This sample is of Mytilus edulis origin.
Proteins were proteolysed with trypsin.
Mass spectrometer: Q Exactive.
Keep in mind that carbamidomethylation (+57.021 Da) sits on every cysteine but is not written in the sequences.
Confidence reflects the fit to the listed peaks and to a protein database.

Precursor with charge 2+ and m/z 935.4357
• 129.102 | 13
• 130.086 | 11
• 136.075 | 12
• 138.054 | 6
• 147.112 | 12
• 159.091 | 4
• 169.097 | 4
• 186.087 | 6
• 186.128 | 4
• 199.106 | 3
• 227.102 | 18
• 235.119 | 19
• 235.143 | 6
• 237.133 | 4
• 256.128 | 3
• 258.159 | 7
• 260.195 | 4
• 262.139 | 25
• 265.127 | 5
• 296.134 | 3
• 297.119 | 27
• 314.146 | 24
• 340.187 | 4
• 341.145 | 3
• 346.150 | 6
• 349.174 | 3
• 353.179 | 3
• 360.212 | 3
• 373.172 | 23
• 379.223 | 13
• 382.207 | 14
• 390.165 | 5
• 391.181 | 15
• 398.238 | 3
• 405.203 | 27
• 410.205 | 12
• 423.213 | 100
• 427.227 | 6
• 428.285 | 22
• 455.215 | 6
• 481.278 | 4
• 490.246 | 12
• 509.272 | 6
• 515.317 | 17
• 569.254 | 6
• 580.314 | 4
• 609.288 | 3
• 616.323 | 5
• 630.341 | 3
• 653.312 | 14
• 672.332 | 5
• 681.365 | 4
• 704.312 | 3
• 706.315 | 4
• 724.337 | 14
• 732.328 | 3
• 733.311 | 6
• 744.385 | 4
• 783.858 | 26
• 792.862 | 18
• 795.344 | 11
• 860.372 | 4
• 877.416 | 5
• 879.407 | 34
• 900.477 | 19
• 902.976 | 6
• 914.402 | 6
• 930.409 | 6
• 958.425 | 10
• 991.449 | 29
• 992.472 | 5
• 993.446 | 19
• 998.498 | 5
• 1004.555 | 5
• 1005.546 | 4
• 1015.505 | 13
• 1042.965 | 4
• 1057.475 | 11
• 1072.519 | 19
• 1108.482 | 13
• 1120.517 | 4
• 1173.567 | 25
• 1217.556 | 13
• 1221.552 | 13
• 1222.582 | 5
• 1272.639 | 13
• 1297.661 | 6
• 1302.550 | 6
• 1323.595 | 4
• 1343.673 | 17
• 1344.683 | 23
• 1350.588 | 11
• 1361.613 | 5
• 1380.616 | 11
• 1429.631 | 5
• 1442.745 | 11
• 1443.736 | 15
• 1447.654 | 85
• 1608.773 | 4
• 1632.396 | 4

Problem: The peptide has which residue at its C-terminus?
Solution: Lysine, K.

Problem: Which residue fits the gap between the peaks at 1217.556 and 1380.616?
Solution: The residue matching the gap of 163.060 is tyrosine (Y), residue mass 163.063.

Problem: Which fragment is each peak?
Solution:
* 147.112 = y1 +K
* 262.139 = y2 +D
* 391.181 = y3 +E
* 490.246 = y4 +V
* 653.312 = y5 +Y
* 879.407 = y7 +PE
* 993.446 = y8 +N
* 1108.482 = y9 +D
* 1221.552 = y10 +I
* 1350.588 = y11 +E
* 1447.654 = y12 +P
* 724.337 = y12(2+)
* 792.862 = y13(2+) +H
* 423.213 = b3 +WVH
* 877.416 = b7
* 1217.556 = b10 +NPE
* 609.288 = b10(2+)
* 1380.616 = b11 +Y
* 129.102 = y1-18
* 130.086 = y1-17
* 373.172 = y3-18
* 1429.631 = y12-18
* 783.858 = y13-18(2+)
* 405.203 = b3-18
* 744.385 = b6-18
* 258.159 = a2
* 199.106 = int PE-28
* 227.102 = int PE
* 235.119 = int HP
* 237.133 = int VH
* 340.187 = int PEI
* 341.145 = int NPE
* 390.165 = int PEY
* 455.215 = int PEID
* 569.254 = int PEIDN
* 136.075 = immonium Y
* 159.091 = immonium W

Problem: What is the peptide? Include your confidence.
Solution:
- WVHPEIDNPEYVEDK [near certain]
Probable second peptide in the scan: QGQIVAVTGDGVNDSPALK (2+, m/z 934.99): b2 186.087, y2 260.195, b3 314.146, b4 427.227, y4 428.285, y5 515.317, y6 630.341, y9 900.477, y10 1015.505, y11 1072.519, y12 1173.567, y13 1272.639, y14 1343.673, y15 1442.745